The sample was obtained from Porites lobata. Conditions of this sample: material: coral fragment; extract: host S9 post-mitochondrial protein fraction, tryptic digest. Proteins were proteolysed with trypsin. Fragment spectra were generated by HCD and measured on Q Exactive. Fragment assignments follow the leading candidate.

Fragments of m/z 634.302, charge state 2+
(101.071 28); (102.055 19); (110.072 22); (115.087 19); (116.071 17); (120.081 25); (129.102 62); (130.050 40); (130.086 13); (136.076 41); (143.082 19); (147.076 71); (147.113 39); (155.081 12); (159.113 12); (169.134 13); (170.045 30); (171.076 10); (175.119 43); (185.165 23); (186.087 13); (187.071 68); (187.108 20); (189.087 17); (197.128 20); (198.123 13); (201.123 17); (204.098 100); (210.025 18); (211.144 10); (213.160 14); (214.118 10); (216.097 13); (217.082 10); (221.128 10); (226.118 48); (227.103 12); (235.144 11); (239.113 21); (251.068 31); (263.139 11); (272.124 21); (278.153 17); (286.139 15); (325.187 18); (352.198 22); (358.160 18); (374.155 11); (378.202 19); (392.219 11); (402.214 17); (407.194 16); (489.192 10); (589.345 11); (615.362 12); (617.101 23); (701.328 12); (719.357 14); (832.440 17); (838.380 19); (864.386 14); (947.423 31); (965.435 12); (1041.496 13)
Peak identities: 147.076 is y1 +Q | 204.098 is y2 +G | 239.113 is b2 +TH | 352.198 is b3 +L | 701.328 is b6 +YEG | 864.386 is b7 +Y | 965.435 is b8 +T | 130.050 is y1-17 | 186.087 is y2-18 | 187.071 is y2-17 | 286.139 is y3-17 | 947.423 is b8-18 | 101.071 is imm Q | 102.055 is imm E | 110.072 is imm H | 136.076 is imm Y
Top candidate: THLYEGYTVGQ, 0.99
Mods: none
Formula: C57H82N14O19
Calculated mass: 1266.5881 Da
Share of listed intensity explained: 37%
Bond coverage: 7 of 10
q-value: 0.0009
Source protein: Purine nucleoside phosphorylase (PLOB_00008232, A0ABN8NAB8)
Measured neutral mass: 1266.589 Da
Specificity: one end was not made by the enzyme
Order taken from the database: T1-H2, Y4-G6